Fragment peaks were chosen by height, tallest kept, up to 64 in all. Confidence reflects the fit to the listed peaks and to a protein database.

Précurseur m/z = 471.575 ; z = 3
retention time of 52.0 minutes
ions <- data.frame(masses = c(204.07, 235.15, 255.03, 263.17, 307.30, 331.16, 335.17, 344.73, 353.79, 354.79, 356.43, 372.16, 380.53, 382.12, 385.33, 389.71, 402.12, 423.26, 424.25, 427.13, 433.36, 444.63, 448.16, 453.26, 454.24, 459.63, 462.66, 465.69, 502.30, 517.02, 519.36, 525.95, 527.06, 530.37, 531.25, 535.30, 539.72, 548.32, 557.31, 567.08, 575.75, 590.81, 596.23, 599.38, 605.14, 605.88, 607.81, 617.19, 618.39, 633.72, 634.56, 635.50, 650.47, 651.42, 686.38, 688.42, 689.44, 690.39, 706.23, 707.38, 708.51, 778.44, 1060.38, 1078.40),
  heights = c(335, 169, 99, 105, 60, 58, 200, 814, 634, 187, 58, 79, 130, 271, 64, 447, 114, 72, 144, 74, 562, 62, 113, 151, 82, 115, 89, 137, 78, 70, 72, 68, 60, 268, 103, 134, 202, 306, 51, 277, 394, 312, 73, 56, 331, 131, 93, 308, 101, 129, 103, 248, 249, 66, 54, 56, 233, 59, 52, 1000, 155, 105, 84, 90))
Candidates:
- YVVSVSAGDSLMGK - 99%
Chemical formula: C61H101N15O21S
Calculated mass: 1411.7017 Da
Backbone bonds with an ion: 10 of 13
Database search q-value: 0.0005
Protein: Putative endopeptidase (SAMN02745229_03745, A0A1M6EM26)
Position in protein: 184-197
Order taken from the database: Y1-V2, V3-V5
Peak assignments: y2 204.07, a2 235.15, b2 263.17, y3 335.17, b7-H2O^2+ 344.73, b7^2+ 353.79, b8^2+ 382.12, y8^2+ 389.71, y9-H2O^2+ 424.25, y9^2+ 433.36, y4 448.16, prec-H2O^3+ 465.69, b5-H2O 530.37, b5-H2O M+1 531.25, y5 535.30, b11^2+ 539.72, b5 548.32, y12^2+ 575.75, b12-H2O^2+ 596.23, b12^2+ 605.14, b13^2+ 633.72, b6 635.50, y6 650.47, y6 M+1 651.42, b7-H2O 688.42, b7 706.23, y7 707.38, y7 M+1 708.51, y8 778.44, b11 1078.40

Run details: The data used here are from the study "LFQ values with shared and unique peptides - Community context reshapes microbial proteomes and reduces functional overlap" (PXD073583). Experimental condition: medium: YCFA medium. Proteins were digested with trypsin. MS2 fragmentation method: CID. MS2 resolution: low (0.5 m/z tolerance).